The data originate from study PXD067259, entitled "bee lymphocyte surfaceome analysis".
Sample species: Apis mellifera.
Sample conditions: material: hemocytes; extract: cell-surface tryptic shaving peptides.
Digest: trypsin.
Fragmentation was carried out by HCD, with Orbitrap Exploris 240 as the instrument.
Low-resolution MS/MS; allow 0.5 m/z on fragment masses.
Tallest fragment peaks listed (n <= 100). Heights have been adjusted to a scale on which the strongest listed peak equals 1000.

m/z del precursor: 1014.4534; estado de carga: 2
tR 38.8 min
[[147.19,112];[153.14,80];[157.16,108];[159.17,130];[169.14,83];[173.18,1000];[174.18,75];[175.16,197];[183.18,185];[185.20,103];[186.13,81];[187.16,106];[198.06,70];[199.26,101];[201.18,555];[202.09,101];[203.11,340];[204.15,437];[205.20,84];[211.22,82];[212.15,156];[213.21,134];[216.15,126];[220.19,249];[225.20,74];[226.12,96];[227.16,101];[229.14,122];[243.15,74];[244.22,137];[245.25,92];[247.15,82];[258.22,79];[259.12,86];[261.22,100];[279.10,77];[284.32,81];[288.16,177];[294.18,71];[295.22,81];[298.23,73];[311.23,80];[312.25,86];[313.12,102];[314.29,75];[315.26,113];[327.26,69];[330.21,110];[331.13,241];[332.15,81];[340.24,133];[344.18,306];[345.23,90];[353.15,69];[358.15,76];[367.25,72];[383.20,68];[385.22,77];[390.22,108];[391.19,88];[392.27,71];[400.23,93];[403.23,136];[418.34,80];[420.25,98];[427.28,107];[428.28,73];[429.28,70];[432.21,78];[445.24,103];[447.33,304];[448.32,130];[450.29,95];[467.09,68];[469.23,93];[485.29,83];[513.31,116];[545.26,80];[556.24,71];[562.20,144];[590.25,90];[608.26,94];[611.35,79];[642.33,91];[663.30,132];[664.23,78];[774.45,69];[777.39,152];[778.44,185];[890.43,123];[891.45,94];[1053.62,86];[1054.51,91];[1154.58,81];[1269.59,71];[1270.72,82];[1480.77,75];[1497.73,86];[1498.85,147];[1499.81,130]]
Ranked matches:
1. SISDQPMDTYLNTDGWGK, 99%
Molecular formula: C87H130N22O32S | Theoretical neutral mass: 2026.8942 Da | Cleavages seen: 15 of 17 | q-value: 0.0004 | Protein match: Beta-galactosidase (LOC725756, A0A7M7FYN8) | Organism: Apis mellifera | Precursor neutral mass: 2026.892 Da | Cleavage: one end was not made by the enzyme | Stretches of unproven order: S1-I2, P6-M7
Interpreted peaks:
| m/z | ion |
|---|---|
| 147.19 | y1 |
| 159.17 | Imm-W |
| 173.18 | a2 |
| 183.18 | b2-H2O |
| 187.16 | y2-NH3 |
| 201.18 | b2 |
| 204.15 | y2 |
| 288.16 | b3 |
| 385.22 | b4-H2O |
| 390.22 | y3 |
| 403.23 | b4 |
| 447.33 | y4 |
| 513.31 | b5-H2O |
| 545.26 | y5-NH3 |
| 562.20 | y5 |
| 611.35 | b6-NH3 |
| 663.30 | y6 |
| 777.39 | y7 |
| 890.43 | y8 |
| 1053.62 | y9 |
| 1154.58 | y10 |
| 1269.59 | y11 |
| 1480.77 | y13-NH3 |
| 1497.73 | y13 |